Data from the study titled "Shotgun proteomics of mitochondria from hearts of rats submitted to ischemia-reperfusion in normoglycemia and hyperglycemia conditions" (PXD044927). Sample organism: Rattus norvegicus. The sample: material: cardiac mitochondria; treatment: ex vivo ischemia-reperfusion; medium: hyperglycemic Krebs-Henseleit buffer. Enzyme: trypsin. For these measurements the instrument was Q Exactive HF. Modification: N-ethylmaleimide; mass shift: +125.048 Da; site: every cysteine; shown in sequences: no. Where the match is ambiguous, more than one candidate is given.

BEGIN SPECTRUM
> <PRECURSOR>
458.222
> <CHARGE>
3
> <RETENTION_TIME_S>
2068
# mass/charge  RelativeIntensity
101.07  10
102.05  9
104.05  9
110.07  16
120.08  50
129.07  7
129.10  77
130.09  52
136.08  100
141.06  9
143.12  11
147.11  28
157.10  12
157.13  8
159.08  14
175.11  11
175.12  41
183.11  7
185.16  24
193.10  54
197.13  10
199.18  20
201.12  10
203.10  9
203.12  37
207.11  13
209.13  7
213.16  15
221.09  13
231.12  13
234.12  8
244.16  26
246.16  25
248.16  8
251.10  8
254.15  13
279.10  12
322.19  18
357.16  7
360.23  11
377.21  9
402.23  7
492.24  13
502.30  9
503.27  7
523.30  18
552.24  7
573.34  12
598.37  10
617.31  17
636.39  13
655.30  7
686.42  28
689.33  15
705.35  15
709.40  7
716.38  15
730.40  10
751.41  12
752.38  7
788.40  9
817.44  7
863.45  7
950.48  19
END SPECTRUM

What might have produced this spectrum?
1. TTGYSFVNCKK 0.99

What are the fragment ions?
Imm-F	120.08
y1-H2O	129.10
y1-NH3	130.09
Imm-Y	136.08
y1	147.11
a2	175.11
b2	203.10
y3	503.27
y4	617.31
y5	716.38
y6	863.45
y7	950.48

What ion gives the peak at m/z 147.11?
What appears at m/z 147.11 is y1, namely the last residue (K), charge 1+.

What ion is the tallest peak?
mz=136.08; ion=Imm-Y; description=the immonium ion of tyrosine